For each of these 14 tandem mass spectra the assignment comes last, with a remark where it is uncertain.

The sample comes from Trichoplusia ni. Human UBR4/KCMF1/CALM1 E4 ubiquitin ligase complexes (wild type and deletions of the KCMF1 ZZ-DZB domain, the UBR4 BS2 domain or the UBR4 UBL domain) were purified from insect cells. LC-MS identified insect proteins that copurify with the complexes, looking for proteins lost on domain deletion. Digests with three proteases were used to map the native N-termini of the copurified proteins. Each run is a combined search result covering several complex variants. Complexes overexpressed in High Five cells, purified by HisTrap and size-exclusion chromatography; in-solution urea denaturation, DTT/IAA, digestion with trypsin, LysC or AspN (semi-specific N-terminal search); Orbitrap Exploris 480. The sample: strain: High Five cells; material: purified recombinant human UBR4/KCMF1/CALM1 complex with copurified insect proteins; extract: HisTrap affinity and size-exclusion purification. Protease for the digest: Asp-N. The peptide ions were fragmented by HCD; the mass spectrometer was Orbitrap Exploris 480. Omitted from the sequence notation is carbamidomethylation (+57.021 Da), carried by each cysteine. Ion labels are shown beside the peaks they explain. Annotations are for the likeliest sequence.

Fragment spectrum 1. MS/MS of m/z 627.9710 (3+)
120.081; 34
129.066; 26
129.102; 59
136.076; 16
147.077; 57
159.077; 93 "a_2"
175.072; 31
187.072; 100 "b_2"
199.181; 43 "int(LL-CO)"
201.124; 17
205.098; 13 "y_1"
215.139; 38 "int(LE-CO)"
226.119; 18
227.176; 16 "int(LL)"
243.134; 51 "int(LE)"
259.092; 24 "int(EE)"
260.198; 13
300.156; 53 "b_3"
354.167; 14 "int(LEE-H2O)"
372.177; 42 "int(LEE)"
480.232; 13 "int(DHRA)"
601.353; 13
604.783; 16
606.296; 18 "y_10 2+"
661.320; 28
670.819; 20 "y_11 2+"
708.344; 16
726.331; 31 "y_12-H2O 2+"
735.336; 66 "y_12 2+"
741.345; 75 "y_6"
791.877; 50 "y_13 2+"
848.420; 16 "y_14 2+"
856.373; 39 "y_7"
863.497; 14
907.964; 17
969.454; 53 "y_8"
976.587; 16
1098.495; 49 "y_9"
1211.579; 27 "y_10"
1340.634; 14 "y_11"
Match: DALLEELELDHRAN[Deamidated]GW [0.95]
Explained intensity: 71% | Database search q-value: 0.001

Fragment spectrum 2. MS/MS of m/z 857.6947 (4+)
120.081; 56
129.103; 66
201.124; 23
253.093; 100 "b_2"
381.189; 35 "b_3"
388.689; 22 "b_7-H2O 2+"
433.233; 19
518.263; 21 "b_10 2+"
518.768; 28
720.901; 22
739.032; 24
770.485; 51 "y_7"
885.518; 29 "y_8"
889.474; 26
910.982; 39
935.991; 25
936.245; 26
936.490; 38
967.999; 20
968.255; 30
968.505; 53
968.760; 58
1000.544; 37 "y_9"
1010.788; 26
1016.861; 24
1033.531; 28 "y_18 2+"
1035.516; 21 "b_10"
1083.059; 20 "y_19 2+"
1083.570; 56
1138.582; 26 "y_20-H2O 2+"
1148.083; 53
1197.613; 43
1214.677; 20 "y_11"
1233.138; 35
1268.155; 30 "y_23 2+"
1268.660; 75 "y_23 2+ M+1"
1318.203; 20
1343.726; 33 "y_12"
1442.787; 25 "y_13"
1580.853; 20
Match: DHKPTNTVAAVEVEN[Deamidated]NKHVETLDDGQLRALL [0.40]; else DHKPTNTVAAVEVENN[Deamidated]KHVETLDDGQLRALL [0.40]
Positional isomers that this scan does not fully resolve.

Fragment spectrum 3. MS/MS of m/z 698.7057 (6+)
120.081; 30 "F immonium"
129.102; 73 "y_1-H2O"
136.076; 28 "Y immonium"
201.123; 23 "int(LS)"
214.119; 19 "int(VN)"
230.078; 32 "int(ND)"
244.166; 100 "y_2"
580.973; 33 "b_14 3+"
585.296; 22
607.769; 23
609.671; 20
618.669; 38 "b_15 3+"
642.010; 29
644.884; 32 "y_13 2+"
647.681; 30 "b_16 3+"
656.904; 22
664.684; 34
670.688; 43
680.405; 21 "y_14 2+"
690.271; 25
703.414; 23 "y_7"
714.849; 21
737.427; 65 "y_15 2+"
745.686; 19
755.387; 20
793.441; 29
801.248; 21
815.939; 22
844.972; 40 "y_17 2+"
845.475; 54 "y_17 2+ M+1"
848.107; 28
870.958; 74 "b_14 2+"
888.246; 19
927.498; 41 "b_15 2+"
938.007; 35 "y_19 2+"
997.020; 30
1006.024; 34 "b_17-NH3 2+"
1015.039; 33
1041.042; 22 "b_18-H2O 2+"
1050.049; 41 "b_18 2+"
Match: DKYLNEKRDHLLTNLSSAVNDASQNASGLLSKGLAAFPK isolated at M+1 [0.80]; else DKYLNEKRDHLLTNLSSAVN[Deamidated]DASQNASGLLSKGLAAFPK [0.05]
Deamidation and a 13C precursor both add about 1 Da.

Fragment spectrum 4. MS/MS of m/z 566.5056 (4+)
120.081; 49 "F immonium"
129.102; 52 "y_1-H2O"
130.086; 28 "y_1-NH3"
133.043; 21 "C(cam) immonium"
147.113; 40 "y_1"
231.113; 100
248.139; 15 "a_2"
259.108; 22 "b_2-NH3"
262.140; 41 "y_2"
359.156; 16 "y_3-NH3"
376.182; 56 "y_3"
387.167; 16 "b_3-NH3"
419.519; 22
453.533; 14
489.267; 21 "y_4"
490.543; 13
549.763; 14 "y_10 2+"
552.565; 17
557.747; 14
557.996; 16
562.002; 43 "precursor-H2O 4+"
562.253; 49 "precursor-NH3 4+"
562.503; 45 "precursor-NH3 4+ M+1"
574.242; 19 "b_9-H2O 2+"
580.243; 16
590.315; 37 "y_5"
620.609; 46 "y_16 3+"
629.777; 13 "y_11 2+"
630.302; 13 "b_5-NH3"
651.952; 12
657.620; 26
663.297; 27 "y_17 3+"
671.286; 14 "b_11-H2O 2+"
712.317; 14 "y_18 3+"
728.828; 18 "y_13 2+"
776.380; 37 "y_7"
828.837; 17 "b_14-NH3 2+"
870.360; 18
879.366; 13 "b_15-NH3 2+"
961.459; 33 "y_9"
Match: QFQSRCPTCHGQGETINDK [0.99]
Explained intensity: 76% | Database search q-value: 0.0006

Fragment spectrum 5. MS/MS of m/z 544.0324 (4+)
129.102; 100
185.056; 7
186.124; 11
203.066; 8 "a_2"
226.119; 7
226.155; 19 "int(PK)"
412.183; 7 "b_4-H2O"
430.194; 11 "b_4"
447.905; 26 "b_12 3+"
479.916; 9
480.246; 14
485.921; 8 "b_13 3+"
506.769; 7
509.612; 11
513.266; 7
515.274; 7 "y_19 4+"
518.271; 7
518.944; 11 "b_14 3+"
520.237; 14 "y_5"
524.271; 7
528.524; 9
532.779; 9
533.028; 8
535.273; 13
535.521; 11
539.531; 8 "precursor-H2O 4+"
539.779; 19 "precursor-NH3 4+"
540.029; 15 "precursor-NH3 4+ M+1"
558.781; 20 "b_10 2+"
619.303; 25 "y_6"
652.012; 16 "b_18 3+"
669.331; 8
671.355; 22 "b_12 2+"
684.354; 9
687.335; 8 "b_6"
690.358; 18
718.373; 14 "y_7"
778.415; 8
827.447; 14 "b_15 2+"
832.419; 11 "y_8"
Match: DDKAKEAKETPKNVVKN[Deamidated]GNS [0.70]; else DDKAKEAKETPKNVVKNGN[Deamidated]S [0.15]
Positional isomers that this scan does not fully resolve.

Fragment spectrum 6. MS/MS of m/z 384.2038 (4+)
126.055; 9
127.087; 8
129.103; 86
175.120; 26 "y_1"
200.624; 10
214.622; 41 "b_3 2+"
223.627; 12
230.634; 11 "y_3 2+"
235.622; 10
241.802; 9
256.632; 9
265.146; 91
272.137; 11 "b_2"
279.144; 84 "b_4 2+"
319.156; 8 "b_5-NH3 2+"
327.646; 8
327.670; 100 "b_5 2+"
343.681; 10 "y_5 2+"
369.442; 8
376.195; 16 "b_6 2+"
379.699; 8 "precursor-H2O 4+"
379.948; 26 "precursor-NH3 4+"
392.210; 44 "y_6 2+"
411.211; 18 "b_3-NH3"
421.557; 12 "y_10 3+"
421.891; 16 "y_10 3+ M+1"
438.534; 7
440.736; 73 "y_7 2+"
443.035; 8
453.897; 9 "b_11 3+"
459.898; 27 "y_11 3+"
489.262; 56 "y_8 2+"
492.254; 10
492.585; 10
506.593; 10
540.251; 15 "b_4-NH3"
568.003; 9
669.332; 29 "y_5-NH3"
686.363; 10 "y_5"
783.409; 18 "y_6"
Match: RDREPPPPERER [0.99]
Explained intensity: 68% | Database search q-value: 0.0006

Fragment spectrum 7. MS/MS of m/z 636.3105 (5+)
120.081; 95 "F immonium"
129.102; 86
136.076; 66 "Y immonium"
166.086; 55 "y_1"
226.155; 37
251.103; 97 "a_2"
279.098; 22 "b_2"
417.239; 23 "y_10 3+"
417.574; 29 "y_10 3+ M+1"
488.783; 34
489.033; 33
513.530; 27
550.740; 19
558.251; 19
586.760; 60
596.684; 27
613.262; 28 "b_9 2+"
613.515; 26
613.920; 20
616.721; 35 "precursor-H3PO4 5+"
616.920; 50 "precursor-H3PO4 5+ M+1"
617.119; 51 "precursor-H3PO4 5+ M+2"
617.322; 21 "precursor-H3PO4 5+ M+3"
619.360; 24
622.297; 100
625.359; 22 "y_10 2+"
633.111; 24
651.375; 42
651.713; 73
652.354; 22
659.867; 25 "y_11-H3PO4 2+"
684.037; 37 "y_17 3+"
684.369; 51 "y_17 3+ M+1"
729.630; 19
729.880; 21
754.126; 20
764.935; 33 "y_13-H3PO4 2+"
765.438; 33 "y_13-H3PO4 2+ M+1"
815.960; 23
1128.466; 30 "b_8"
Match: DYEHKYYEPPKTPLS[Phospho]PKFNARELKF [0.85]
Explained intensity: 52% | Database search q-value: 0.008

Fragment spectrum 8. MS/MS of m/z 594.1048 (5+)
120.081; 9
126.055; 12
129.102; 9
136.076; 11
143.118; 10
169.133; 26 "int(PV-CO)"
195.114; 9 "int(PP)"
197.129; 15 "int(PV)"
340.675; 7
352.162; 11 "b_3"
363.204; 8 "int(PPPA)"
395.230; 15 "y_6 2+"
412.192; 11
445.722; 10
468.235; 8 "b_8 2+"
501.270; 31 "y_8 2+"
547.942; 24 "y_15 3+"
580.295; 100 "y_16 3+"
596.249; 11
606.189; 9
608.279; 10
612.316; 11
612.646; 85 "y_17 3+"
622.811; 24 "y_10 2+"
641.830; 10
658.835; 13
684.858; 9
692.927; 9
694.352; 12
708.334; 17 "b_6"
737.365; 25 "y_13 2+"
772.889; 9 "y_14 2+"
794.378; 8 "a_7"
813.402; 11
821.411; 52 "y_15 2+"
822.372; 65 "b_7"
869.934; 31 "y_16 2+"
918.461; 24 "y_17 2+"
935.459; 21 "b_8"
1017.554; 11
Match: DVHQDLNIPVPPPASAANEPN[Deamidated]AKRQRM [0.85]
Explained intensity: 76% | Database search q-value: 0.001

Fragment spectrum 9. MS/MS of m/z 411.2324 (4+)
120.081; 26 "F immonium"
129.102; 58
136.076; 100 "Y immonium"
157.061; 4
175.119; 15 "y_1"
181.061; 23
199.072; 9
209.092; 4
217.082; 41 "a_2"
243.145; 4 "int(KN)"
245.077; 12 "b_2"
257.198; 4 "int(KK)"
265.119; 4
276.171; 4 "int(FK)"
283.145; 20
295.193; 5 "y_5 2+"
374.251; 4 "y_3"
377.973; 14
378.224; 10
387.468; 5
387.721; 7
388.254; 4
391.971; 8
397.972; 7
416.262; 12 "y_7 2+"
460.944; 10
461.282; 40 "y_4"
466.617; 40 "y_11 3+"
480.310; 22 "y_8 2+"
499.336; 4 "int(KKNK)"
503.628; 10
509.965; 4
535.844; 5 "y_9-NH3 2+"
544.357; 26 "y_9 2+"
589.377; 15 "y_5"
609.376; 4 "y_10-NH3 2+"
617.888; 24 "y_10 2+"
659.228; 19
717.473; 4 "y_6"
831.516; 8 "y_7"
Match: DEYFKKNKKSAKR [0.99]
Explained intensity: 65% | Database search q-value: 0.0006

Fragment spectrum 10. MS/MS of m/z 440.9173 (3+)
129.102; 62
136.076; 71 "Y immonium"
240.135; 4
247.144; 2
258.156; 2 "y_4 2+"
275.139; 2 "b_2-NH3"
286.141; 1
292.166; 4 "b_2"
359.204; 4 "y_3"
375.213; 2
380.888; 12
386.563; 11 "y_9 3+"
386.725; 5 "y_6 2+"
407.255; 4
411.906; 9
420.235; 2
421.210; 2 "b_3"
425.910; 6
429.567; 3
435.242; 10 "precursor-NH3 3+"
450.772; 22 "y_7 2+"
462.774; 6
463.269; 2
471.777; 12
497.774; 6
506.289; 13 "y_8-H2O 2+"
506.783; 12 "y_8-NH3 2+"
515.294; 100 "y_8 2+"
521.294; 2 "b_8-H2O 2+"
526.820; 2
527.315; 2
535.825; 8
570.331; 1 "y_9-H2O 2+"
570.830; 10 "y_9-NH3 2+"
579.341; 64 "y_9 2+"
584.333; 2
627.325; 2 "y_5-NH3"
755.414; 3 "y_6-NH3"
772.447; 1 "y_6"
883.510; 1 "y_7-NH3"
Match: YKEKKERPRS [0.99]
Explained intensity: 70% | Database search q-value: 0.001

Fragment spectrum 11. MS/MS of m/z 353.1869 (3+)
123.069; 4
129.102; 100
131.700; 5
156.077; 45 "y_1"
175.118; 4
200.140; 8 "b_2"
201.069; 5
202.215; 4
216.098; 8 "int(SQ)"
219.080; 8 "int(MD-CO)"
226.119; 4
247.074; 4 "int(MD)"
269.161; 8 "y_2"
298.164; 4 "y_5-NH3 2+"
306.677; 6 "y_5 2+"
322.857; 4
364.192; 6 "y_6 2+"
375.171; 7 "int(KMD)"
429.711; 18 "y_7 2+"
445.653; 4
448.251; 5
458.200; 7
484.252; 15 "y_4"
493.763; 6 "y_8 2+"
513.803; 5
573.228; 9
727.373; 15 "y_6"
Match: AKMDKSQIH [0.99]
Explained intensity: 50% | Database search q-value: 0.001

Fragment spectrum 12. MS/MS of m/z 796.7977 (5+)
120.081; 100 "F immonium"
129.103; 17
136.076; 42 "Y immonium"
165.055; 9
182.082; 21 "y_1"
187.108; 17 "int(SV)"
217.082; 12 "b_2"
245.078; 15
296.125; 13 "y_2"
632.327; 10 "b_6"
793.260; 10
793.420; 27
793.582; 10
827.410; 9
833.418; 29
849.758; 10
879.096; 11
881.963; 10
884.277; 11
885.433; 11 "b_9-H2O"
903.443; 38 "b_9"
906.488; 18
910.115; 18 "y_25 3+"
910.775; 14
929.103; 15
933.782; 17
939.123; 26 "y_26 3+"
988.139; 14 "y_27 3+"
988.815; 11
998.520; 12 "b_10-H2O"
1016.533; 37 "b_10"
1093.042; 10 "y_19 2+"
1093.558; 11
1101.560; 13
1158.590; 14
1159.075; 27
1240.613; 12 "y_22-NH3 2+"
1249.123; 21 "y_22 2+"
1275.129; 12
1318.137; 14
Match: DTSKTVVDGLFSGSSPNTSLNKSRTLSERSNTSVENY isolated at M+2 [0.90]
Explained intensity: 55% | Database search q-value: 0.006

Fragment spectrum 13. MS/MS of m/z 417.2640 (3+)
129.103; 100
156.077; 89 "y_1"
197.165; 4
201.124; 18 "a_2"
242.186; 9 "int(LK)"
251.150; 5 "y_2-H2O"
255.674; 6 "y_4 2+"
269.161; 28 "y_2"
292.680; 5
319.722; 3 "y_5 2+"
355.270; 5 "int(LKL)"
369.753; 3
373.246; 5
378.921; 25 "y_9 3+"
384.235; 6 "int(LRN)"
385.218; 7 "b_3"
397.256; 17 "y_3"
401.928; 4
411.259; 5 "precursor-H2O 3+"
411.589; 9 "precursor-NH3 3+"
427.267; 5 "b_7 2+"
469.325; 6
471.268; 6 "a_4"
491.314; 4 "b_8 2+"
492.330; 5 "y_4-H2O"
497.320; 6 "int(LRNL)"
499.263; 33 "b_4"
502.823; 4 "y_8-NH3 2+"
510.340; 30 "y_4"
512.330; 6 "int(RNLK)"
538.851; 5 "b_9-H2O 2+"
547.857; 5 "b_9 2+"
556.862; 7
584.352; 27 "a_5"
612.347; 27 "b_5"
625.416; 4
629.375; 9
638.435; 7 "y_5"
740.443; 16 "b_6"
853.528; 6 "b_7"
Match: DLRNLKLKLH [0.99]
Explained intensity: 74% | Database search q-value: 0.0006

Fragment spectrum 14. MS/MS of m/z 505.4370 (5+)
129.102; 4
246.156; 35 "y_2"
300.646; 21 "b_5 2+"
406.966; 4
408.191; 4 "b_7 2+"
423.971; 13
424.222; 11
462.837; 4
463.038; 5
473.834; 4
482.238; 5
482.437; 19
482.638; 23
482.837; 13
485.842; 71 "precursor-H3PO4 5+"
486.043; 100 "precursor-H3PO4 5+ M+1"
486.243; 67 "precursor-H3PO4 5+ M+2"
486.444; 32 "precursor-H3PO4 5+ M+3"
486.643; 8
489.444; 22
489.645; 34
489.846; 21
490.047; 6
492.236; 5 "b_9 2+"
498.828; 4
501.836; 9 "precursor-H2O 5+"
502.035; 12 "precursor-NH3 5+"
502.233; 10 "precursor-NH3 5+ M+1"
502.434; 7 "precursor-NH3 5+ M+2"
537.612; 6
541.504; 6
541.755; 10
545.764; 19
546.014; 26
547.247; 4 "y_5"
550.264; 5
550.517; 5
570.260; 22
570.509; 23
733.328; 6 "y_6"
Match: DRRGDNTPAKAERRS[Phospho]WGEDAR [0.80]